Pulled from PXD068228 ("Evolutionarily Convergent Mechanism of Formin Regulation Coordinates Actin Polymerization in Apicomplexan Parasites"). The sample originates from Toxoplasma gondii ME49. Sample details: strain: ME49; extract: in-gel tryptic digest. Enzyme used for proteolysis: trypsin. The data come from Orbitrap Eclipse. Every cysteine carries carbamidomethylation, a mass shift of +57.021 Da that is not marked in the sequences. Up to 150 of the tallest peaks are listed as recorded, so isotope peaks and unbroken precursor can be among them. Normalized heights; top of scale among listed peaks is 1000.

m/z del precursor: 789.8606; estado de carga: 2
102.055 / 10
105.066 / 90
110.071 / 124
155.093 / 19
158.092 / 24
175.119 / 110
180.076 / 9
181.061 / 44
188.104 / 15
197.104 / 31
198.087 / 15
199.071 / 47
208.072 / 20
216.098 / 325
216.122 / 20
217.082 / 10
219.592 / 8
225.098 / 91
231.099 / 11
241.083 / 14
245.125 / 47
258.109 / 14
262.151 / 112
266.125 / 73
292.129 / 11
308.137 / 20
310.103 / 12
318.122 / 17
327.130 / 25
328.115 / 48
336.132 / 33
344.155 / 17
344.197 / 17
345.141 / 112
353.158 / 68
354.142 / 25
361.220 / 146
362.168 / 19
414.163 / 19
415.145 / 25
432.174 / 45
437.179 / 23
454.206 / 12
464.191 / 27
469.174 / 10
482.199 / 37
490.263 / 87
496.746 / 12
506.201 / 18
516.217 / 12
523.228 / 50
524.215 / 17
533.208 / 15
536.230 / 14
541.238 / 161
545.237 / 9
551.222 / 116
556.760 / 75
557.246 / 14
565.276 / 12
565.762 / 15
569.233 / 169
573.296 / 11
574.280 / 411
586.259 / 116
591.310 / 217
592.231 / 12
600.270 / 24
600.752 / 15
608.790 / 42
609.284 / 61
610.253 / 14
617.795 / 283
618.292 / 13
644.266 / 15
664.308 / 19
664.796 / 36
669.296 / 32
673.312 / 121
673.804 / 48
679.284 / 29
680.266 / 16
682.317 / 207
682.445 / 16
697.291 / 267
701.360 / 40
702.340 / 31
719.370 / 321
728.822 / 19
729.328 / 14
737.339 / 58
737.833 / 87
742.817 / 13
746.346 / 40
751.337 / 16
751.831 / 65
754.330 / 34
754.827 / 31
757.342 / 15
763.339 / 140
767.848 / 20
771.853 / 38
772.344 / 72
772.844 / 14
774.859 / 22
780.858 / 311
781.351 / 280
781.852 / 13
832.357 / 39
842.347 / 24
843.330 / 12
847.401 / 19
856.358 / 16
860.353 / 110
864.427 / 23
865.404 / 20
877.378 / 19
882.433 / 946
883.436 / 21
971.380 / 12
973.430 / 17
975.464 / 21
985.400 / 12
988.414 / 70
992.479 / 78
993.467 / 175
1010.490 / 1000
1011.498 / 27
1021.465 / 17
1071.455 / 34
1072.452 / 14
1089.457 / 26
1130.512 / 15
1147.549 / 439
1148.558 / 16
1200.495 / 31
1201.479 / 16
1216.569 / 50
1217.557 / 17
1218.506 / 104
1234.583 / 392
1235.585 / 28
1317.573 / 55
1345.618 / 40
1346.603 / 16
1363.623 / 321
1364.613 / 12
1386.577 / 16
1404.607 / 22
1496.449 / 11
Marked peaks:
175.119  y1
262.151  y2
361.220  y3
490.263  y4
591.310  y5
719.370  y6
882.433  y7
1010.490  y8
1147.549  y9
574.280  y9++
1234.583  y10
617.795  y10++
1363.623  y11
682.317  y11++
746.346  y12++
216.098  b2
345.141  b3
432.174  b4
569.233  b5
697.291  b6
860.353  b7
988.414  b8
1089.457  b9
545.237  b9++
1218.506  b10
1317.573  b11
1404.607  b12
158.092  y1-NH3
245.125  y2-NH3
344.197  y3-NH3
573.296  y5-H2O
701.360  y6-H2O
702.340  y6-NH3
864.427  y7-H2O
865.404  y7-NH3
992.479  y8-H2O
993.467  y8-NH3
496.746  y8-H2O++
565.276  y9-H2O++
565.762  y9-NH3++
1216.569  y10-H2O
1217.557  y10-NH3
608.790  y10-H2O++
609.284  y10-NH3++
1345.618  y11-H2O
1346.603  y11-NH3
673.312  y11-H2O++
673.804  y11-NH3++
737.339  y12-H2O++
737.833  y12-NH3++
198.087  b2-H2O
199.071  b2-NH3
327.130  b3-H2O
328.115  b3-NH3
414.163  b4-H2O
415.145  b4-NH3
551.222  b5-H2O
679.284  b6-H2O
680.266  b6-NH3
842.347  b7-H2O
843.330  b7-NH3
971.380  b8-NH3
1071.455  b9-H2O
536.230  b9-H2O++
1200.495  b10-H2O
1201.479  b10-NH3
600.752  b10-H2O++
188.104  a2
541.238  a5
669.296  a6
832.357  a7
780.858  precursor-H2O++
197.104  int SH-CO
217.082  int ES
225.098  int SH
231.099  int TE
258.109  int QE
266.125  int HQ
292.129  int QY
336.132  int ESH-H2O
353.158  int SHQ
354.142  int ESH
482.199  int QESH
516.217  int SHQY
557.246  int HQYQ
102.055  imm E
110.071  imm H
618.292  y10++ isotope
883.436  y7 isotope
1011.498  y8 isotope
1072.452  b9-H2O isotope
1148.558  y9 isotope
1235.585  y10 isotope
ID: SQESHQYQTEVSR
Reliability: very strong, 99%
Monoisotopic mass: 1577.7070 Da; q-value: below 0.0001; From protein: Heat shock protein 90, putative (TGME49_244560, A0A125YHZ8); Position in protein: 84-96; Organism: Toxoplasma gondii; Measured neutral mass: 1577.707 Da; Order taken from the database: none